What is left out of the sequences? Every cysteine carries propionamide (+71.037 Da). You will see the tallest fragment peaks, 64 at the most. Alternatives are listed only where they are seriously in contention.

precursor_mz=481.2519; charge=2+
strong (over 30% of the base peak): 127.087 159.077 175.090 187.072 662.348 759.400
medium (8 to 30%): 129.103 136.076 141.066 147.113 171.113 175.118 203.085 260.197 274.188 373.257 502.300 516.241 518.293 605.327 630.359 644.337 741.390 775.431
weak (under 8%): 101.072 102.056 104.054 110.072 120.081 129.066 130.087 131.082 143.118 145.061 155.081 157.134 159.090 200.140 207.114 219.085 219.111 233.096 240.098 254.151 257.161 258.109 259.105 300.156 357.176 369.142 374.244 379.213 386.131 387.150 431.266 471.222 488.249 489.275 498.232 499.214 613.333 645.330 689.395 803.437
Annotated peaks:
m/z 147.11: y1 +K
m/z 260.20: y2 +L
m/z 374.24: y3 +N
m/z 431.27: y4 +G
m/z 518.29: y5 +S
m/z 605.33: y6 +S
m/z 662.35: y7 +G
m/z 775.43: y8 +L
m/z 187.07: b2 +DA
m/z 300.16: b3 +L
m/z 357.18: b4 +G
m/z 129.10: y1-H2O
m/z 130.09: y1-NH3
m/z 644.34: y7-H2O
m/z 379.21: y8-H2O(2+)
m/z 159.08: a2
m/z 143.12: int. LG-CO
m/z 145.06: int. GS
m/z 171.11: int. LG
m/z 259.11: int. SGN
Assignment: DALGSSGNLK 99%
Modified residues: none
Chemical formula: C39H68N12O16
Precursor mass error: +1.7 ppm
Intensity explained: 46%
Backbone bonds with an ion: 8 of 9
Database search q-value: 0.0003
Stretches of unproven order: D1-A2
Looks chimeric with: AMEQEVVR, 2+, precursor 481.24. Ions: y1 175.12, b2 203.09, y2 274.19, y3 373.26, y4 502.30, y5 630.36, y6 759.40

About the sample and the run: The sample was digested using trypsin. Mass spectrometer: Q Exactive.